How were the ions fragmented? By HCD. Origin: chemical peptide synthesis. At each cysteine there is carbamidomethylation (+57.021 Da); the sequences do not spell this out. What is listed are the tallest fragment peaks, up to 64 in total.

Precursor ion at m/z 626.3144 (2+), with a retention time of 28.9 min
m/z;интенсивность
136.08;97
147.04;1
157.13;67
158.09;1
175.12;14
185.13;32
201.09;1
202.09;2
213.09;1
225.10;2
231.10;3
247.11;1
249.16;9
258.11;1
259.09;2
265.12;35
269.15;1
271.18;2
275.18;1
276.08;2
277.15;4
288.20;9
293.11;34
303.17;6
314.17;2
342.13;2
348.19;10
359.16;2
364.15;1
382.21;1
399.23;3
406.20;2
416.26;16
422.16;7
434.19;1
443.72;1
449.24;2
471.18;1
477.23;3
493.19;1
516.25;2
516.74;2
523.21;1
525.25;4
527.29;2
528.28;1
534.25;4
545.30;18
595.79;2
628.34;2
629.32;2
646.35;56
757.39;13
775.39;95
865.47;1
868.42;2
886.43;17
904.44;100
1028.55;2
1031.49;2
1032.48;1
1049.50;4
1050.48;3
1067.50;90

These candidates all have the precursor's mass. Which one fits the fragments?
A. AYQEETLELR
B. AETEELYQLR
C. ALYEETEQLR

Final answer: C, ALYEETEQLR. Matches among the b and y ions: 2 for A, 4 for B and 12 for C.

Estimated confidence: almost certain, 99%
Assigned peaks: 175.12 y1, 288.20 y2, 416.26 y3, 545.30 y4, 646.35 y5, 775.39 y6, 904.44 y7, 1067.50 y8, 534.25 y8^2+, 185.13 b2, 348.19 b3, 477.23 b4, 158.09 y1-NH3, 271.18 y2-NH3, 399.23 y3-NH3, 527.29 y4-H2O, 528.28 y4-NH3, 628.34 y5-H2O, 629.32 y5-NH3, 757.39 y6-H2O, 886.43 y7-H2O, 443.72 y7-H2O^2+, 1049.50 y8-H2O, 1050.48 y8-NH3, 525.25 y8-H2O^2+, 157.13 a2, 449.24 a4, 213.09 ET-H2O internal, 231.10 ET internal, 249.16 LY-CO internal, 258.11 EQ internal, 259.09 EE internal, 265.12 YE-CO internal, 277.15 LY internal, 293.11 YE internal, 359.16 TEQ internal, 406.20 LYE internal, 422.16 YEE internal, 136.08 imm. Y